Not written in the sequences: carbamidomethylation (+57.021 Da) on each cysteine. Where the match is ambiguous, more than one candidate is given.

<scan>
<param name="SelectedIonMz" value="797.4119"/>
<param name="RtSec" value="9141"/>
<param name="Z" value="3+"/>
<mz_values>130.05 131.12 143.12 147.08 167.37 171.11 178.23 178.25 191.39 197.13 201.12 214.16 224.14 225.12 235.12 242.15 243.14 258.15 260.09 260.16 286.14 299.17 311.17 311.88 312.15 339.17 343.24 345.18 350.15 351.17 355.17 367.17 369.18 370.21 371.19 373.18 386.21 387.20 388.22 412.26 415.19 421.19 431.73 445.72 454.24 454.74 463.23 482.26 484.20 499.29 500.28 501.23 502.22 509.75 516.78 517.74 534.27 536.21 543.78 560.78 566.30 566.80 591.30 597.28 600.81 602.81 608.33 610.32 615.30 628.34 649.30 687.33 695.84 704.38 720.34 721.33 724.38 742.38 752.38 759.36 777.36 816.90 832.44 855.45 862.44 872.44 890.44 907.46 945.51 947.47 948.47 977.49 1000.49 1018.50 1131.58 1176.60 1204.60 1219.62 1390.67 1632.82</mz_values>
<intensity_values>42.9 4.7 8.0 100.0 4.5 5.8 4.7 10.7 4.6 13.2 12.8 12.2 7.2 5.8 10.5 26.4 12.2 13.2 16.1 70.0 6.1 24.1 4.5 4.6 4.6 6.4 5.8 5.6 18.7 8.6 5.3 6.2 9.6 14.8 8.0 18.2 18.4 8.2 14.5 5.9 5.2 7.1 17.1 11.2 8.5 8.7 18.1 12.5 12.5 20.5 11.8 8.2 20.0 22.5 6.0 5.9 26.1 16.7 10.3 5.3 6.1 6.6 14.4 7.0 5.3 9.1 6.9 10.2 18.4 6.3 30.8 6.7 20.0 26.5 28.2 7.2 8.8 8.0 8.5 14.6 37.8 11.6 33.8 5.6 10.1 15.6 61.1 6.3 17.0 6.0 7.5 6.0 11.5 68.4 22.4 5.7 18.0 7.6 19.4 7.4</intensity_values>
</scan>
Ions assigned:
ion	m/z
y1	147.08
y2	260.16
y3	388.22
b4	421.19
b5	536.21
b6	649.30
b7	720.34
b8	777.36
b9	890.44
b9++	445.72
b10	1018.50
b10++	509.75
b11	1131.58
b11++	566.30
b14	1390.67
b14++	695.84
b15++	752.38
b16++	816.90
y1-NH3	130.05
y2-H2O	242.15
y2-NH3	243.14
y3-H2O	370.21
y3-NH3	371.19
b9-H2O	872.44
b10-H2O	1000.49
b12-H2O++	600.81
b14-NH3++	687.33
internal-GL-CO	143.12
internal-GL	171.11
internal-IS	201.12
internal-PH	235.12
internal-ISG	258.15
internal-SGD	260.09
internal-GDI	286.14
internal-GLQ	299.17
internal-DPH	350.15
internal-ISGD	373.18
internal-QISG	386.21
internal-GLQI	412.26
internal-PHDI	463.23
internal-PHDIA	534.27
internal-PHDIAG	591.30
ID: ADPHDIAGLQISGDIELSGIQIQ (secure, 99%)
Chemical formula: C103H168N28O37
Precursor mass error: +0.6 ppm
Share of listed intensity explained: 62%
Bond coverage: 14 of 22
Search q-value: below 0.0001
Protein: 32 kDa beta-galactoside-binding lectin (lec-1, P36573)
Observed mass: 2389.214 Da
Order taken from the database: A1-H4, S12-D14, L17-I20

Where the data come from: Organism(s): Caenorhabditis elegans. Sample conditions: material: whole body; genotype: wild type; treatment: Pseudomonas lurida MYb11; time: 12 h post L4 (young adult); medium: peptone-free medium plates. Cleaved with trypsin. Measured on Orbitrap Fusion Lumos (HCD).